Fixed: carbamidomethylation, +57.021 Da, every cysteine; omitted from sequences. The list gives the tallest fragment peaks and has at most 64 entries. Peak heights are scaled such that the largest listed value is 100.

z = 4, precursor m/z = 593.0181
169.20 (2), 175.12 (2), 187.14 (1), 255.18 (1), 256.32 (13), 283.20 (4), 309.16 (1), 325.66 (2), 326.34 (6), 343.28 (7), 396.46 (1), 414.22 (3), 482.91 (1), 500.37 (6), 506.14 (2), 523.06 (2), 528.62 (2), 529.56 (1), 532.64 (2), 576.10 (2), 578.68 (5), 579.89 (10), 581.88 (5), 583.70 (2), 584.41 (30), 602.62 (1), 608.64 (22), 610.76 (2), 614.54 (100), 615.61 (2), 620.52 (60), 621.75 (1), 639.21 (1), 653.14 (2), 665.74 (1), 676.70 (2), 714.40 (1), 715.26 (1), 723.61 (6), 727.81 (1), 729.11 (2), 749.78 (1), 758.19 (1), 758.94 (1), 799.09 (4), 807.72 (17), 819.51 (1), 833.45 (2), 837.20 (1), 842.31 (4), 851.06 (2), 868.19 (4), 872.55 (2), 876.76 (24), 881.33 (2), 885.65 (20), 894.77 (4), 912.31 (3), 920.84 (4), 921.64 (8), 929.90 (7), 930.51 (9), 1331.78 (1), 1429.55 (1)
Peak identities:
  414.22 y4
  256.32 y5++ +P
  500.37 b4
  807.72 b14++
  851.06 b15++ +S
  894.77 b16++ +S
  885.65 b16-H2O++
  881.33 b17-H3PO4++
  920.84 b17-H2O++
Proposed peptides:
* QELES(ph)LRSSS(ph)PAPASSAPAPAR - less likely
* QELESLRS(ph)SS(ph)PAPASSAPAPAR - less likely
* QELESLRSS(ph)S(ph)PAPASSAPAPAR - less likely
* QELES(ph)LRSS(ph)SPAPASSAPAPAR - less likely
Positional isomers that this scan does not fully resolve.

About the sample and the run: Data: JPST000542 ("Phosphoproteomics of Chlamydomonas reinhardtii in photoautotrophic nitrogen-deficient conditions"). Sample details: organism: Chlamydomonas reinhardtii; material: cells; genotype: wild type; medium: photoautotrophic, nitrogen-deficient, air with 5% CO2. Proteins were subjected to digestion with trypsin. Tandem mass spectra were obtained on LTQ Orbitrap. Fragment tolerance: 0.5 m/z.